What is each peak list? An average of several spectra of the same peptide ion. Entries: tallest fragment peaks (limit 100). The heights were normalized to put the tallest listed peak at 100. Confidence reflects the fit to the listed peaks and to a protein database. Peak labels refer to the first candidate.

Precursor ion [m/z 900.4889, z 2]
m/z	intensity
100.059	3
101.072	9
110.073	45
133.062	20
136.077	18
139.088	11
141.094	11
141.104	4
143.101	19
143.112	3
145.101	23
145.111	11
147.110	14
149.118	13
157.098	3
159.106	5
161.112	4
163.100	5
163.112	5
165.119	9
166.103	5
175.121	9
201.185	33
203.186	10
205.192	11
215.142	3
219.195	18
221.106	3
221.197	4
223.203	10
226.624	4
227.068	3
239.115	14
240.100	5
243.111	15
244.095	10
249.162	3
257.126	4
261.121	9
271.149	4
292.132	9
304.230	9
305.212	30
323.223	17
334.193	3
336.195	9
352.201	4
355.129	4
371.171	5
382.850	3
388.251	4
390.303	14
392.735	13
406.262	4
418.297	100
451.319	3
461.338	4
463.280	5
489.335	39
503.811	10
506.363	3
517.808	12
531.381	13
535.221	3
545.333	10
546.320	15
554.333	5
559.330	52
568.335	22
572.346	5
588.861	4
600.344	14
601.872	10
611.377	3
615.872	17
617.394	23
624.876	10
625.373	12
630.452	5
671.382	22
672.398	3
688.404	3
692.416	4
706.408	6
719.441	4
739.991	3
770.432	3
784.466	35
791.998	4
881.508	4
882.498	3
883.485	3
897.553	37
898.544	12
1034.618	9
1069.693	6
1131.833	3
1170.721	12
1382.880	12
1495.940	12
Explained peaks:
- 133.062: y1+ +N
- 261.121: y2+ +Q
- 406.262: b1+ +(+304.21)-T
- 463.280: b2+ +G
- 600.344: b3+ +H
- 671.382: b4+ +A
- 784.466: b5+ +L
- 897.553: b6+ +L
- 1034.618: b7+ +H
- 517.808: b7++
- 568.335: b8++ +T
- 624.876: b9++ +L
- 706.408: b10++ +Y
- 770.432: b11++ +Q
- 243.111: y2-H2O+
- 244.095: y2-NH3+
- 371.171: y3-H2O+
- 535.221: y4-NH3+
- 559.330: b8-H2O++
- 615.872: b9-H2O++
- 572.346: a3+
- 334.193: internal LHT-H2O
- 352.201: internal LHT
- 101.072: imm(Q)
- 110.073: imm(H)
- 136.077: imm(Y)
- 305.212: cleaved tag
- 625.373: b9++ isotope
- 898.544: b6+ isotope
Proposed peptides:
1) (+304.21)-TGHALLHTLYQQN, probability 99%
Formula: C73[13C]7H126N23[15N]O23
Calculated mass: 1798.9633 Da
Intensity explained: 39%
Protein: Succinate dehydrogenase flavoprotein subunit (sdhA, P0AC41)
Order not shown by the fragments: none

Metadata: organism=Escherichia coli. Fragmented using HCD.